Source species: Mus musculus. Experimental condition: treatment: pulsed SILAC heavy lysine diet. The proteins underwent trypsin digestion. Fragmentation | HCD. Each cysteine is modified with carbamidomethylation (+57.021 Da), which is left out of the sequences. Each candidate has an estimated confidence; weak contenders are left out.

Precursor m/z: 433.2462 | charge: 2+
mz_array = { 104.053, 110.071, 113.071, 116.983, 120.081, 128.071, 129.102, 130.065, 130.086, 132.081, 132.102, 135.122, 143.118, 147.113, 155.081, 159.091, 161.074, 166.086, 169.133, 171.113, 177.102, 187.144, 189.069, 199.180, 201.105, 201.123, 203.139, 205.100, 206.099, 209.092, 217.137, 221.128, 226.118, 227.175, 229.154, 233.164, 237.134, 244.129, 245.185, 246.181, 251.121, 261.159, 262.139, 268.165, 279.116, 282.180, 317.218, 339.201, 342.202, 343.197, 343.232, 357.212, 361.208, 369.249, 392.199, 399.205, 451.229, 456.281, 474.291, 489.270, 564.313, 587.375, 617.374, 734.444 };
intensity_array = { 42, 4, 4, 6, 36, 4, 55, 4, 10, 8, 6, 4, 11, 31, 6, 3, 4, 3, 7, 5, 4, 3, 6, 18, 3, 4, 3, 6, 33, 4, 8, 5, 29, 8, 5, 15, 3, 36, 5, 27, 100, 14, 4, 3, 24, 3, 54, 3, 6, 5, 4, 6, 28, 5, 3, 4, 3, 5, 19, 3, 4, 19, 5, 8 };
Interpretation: MFIIDKV - low or MFILDKV - low
Observed mass: 864.478 Da
Matched peaks, assuming the first: y2+ (246.181); y3+ (361.208); y4+ (474.291); y5+ (587.375); y6+ (734.444); b2+ (279.116); b3+ (392.199); y2-NH3+ (229.154); y3-H2O+ (343.197); y4-H2O+ (456.281); a2+ (251.121); int(IID) (342.202); int(IDK) (357.212); int(FIID) (489.270); immonium M (104.053); immonium F (120.081)